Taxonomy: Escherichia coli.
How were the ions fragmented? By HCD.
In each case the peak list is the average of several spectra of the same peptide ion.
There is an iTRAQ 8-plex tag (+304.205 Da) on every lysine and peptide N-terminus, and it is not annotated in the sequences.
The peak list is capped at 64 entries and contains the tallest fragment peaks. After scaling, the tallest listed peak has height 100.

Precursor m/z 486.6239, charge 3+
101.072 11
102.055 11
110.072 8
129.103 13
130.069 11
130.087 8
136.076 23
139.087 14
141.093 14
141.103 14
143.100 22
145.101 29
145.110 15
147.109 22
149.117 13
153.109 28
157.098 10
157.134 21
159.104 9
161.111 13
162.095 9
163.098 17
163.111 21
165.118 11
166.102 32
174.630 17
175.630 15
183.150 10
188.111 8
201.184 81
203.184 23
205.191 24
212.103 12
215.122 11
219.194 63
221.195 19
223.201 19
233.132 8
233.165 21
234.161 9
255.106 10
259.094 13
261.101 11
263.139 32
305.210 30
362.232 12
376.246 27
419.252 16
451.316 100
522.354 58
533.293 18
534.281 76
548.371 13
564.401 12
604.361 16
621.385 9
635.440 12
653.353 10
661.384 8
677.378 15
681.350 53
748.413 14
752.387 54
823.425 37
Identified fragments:
451.316 → y1
534.281 → b3
522.354 → y2
752.387 → b5
681.350 → b4
823.425 → b6
305.210 → tag ion
419.252 → b2
635.440 → y3
362.232 → b1
653.353 → a4
Interpretation: GGDFAALAK - firm, 99%
Formula: C52[13C]14H108N16[15N]2O18; Theoretical neutral mass: 1456.8499 Da; Matched intensity: 33%; Cleavages seen: 8 of 8; Protein: Periplasmic chaperone PpiD (ppiD, P0ADY1); Order not shown by the fragments: none